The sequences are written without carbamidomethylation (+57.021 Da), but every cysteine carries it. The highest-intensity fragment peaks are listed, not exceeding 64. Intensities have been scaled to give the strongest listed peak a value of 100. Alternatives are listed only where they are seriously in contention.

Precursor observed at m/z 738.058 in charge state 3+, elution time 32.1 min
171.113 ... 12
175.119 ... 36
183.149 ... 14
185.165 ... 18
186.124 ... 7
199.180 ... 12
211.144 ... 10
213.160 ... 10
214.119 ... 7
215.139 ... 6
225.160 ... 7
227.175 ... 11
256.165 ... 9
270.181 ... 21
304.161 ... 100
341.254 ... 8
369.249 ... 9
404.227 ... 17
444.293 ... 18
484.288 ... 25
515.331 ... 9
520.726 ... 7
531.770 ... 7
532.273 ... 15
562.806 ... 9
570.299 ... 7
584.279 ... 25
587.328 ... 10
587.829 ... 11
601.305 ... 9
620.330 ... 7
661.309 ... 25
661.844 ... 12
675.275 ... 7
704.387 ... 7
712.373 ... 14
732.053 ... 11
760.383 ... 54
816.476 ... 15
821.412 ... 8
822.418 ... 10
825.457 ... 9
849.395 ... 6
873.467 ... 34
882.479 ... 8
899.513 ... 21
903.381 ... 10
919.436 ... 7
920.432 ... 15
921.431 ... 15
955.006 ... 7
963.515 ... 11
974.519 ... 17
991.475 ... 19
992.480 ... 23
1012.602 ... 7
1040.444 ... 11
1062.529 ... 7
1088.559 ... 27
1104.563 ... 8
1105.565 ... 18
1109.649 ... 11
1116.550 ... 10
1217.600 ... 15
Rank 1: RPNTDKLGLENTLVELDER 0.99
Mods: none; Formula: C93H158N28O34; Calculated monoisotopic mass: 2211.1495 Da; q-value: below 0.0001; Protein: Dihydrolipoyl dehydrogenase (Dihydrolipoamide dehydrogenase) (VSAL_I2712, B6EM33); Protein positions: 276-294; Species: Aliivibrio salmonicida; Residues whose order the peaks leave open: R1-D5, L16-D17
Ions assigned:
171.113,int LG
175.119,y(1)
185.165,int LV-CO
213.160,int LV
215.139,int TL
304.161,y(2)
404.227,b(7)-H2O 2+
532.273,y(4)
562.806,b(10) 2+
584.279,b(5)
661.309,y(5)
661.844,b(12)-NH3 2+
712.373,b(6)
732.053,prec-H2O 3+
760.383,y(6)
825.457,b(7)
873.467,y(7)
882.479,b(8)
955.006,b(17) 2+
974.519,y(8)
1088.559,y(9)
1217.600,y(10)

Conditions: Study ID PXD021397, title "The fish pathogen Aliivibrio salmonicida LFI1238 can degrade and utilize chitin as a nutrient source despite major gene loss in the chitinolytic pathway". The sample originates from Aliivibrio salmonicida LFI1238. The sample: strain: LFI1238; medium: minimal medium with 1% beta-chitin as sole carbon source; time: mid-exponential phase. enzyme=trypsin. For these measurements the instrument was Q Exactive and fragmentation was done by HCD.